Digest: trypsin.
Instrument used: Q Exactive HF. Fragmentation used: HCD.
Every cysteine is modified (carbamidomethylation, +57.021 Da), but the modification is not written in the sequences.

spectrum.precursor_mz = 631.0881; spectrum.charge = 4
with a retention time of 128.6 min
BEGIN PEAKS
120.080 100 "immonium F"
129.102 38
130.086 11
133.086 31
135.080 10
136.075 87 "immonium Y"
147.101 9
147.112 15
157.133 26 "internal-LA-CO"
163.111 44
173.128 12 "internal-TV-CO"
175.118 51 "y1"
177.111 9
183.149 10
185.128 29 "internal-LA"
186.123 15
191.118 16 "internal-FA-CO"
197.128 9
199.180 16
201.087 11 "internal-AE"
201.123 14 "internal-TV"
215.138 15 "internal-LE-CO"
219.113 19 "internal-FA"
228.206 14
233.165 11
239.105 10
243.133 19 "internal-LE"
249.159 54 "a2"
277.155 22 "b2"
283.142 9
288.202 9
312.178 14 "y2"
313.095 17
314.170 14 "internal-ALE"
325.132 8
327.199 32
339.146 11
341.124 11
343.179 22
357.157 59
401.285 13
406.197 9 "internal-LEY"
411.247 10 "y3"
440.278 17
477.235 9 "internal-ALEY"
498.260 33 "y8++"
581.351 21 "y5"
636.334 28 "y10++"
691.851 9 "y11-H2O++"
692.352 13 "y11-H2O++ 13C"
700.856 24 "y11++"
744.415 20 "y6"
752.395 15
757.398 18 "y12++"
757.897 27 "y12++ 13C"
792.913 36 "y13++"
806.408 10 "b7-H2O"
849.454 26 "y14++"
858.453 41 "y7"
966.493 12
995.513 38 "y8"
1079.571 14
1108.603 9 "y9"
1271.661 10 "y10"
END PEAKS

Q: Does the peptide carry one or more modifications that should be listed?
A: None to report.

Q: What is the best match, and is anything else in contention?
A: LYFAETVLALEYLHNYGIVHR
Match confidence: 99%
Alternative assignments: none found

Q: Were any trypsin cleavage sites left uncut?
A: Count: 0.

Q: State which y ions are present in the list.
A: y1, y2, y3, y5, y6, y7, y8, y9, y10, y11, y12, y13 and y14.